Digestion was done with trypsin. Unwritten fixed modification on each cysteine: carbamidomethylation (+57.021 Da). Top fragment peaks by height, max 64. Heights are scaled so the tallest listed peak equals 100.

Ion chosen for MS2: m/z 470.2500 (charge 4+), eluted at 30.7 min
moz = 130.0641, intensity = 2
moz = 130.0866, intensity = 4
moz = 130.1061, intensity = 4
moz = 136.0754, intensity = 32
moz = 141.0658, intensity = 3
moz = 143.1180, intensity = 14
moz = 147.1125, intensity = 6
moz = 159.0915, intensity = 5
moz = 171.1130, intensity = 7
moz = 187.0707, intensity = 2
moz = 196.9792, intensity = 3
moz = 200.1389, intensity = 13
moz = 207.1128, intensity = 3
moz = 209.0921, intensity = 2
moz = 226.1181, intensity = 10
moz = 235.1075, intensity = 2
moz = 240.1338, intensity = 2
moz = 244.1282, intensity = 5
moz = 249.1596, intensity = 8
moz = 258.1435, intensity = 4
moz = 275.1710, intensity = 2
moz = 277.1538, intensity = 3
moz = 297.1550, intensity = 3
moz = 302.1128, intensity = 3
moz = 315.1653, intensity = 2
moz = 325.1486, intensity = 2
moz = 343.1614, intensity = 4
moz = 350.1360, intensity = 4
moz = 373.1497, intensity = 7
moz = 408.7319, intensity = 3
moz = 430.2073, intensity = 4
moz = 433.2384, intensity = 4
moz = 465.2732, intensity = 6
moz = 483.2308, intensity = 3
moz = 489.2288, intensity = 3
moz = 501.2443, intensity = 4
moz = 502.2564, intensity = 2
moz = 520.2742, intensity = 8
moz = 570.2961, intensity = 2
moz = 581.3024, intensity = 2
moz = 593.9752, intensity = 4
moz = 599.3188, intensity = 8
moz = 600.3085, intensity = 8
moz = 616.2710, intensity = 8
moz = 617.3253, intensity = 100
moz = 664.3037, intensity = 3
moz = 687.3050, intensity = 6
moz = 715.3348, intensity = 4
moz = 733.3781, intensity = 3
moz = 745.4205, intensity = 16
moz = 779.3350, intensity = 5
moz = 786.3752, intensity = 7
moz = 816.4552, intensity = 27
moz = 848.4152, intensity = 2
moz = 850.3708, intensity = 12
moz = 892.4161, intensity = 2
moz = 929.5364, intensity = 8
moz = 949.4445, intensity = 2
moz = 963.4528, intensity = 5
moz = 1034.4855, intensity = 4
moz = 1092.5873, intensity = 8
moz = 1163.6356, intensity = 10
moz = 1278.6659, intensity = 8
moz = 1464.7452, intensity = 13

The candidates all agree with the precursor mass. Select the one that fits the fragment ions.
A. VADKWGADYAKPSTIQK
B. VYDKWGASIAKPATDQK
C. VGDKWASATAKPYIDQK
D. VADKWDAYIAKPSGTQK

D, namely VADKWDAYIAKPSGTQK. Matches (b and y ions) = 6 for A, 2 for B, 2 for C and 19 for D.

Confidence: 99%
Peak assignments:
130.0866	y1-NH3
136.0754	imm Y
143.1180	a2
147.1125	y1
159.0915	imm W
171.1130	b2
187.0707	int. AD
200.1389	int. AK
207.1128	int. AY-CO
235.1075	int. AY
244.1282	int. DK
249.1596	int. YI-CO
258.1435	a3
275.1710	y2
277.1538	int. YI
302.1128	int. WD
315.1653	int. ADK
343.1614	int. PSGT
350.1360	int. DAY
373.1497	int. WDA
408.7319	y8(2+)
430.2073	int. DKW
433.2384	y4
465.2732	y9(2+)
501.2443	int. ADKW
502.2564	y5-H2O
520.2742	y5
599.3188	y6-H2O
600.3085	b5
617.3253	y6
715.3348	b6
745.4205	y7
786.3752	b7
816.4552	y8
929.5364	y9
949.4445	b8
1092.5873	y10
1163.6356	y11
1278.6659	y12
1464.7452	y13